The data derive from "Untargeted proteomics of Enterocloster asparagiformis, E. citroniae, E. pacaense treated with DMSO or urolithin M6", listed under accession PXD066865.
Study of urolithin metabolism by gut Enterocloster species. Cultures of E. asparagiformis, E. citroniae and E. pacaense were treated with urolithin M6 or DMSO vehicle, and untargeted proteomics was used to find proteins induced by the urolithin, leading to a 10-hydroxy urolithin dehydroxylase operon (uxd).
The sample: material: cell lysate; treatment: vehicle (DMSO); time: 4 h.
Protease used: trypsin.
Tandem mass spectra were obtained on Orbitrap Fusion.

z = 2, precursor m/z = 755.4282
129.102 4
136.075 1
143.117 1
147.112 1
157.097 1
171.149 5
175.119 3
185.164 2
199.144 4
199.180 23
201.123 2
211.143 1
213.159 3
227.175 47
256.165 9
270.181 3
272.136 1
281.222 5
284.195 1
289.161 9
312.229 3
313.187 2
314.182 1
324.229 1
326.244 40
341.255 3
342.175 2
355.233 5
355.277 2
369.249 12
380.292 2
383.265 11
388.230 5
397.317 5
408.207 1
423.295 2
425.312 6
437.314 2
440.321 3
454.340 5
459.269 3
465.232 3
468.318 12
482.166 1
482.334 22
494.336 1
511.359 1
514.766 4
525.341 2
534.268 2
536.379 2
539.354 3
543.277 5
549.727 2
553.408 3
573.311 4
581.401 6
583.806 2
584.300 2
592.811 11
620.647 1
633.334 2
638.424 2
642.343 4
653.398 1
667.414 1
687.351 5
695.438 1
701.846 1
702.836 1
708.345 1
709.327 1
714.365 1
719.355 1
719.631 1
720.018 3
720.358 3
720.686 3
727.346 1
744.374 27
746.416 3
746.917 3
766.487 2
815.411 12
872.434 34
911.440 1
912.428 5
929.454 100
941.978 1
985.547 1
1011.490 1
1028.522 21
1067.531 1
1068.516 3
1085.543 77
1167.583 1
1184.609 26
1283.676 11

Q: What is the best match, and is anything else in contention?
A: IIVVGVGGAGNNAVNR
Confidence in the match: confident, 99%
Next best: n/a

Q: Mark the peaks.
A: 929.454 (y(10)), 1085.543 (y(12)), 227.175 (b(2)), 326.244 (b(3)), 872.434 (y(9)), 744.374 (y(7)), 1184.609 (y(13)), 199.180 (a(2)), 482.334 (b(5)), 1028.522 (y(11)), 369.249 (internal-IVVG), 815.411 (y(8)), 592.811 (y(13) 2+), 1283.676 (y(14)), 256.165 (internal-VVG), 289.161 (y(2)), 581.401 (b(6)), 425.312 (b(4)), 912.428 (y(10)-NH3), 543.277 (y(12) 2+), 454.340 (a(5)), 388.230 (y(3)), 687.351 (y(6)), 355.233 (internal-VVGV), 171.149 (internal-VV-CO), 397.317 (a(4)), 642.343 (y(14) 2+), 129.102 (internal-VG-CO), 514.766 (y(11) 2+), 199.144 (internal-VV), 573.311 (y(5)), 175.119 (y(1)), 746.917 (precursor-NH3 2+), 459.269 (y(4)), 1068.516 (y(12)-NH3), 312.229 (internal-IVV), 553.408 (a(6)), 213.159 (internal-IV), 746.416 (precursor-H2O 2+), 465.232 (y(10) 2+), 584.300 (y(13)-NH3 2+), 638.424 (b(7)), 313.187 (internal-VGVG), 766.487 (b(9)), 185.164 (internal-IV-CO), 1011.490 (y(11)-NH3), 727.346 (y(7)-NH3), 272.136 (y(2)-NH3), 157.097 (internal-VG), 408.207 (y(8) 2+), 1167.583 (y(13)-NH3), 695.438 (b(8))

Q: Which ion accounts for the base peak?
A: Identity of m/z 929.454: y(10) - the last 10 residues (GGAGNNAVNR), charge 1+.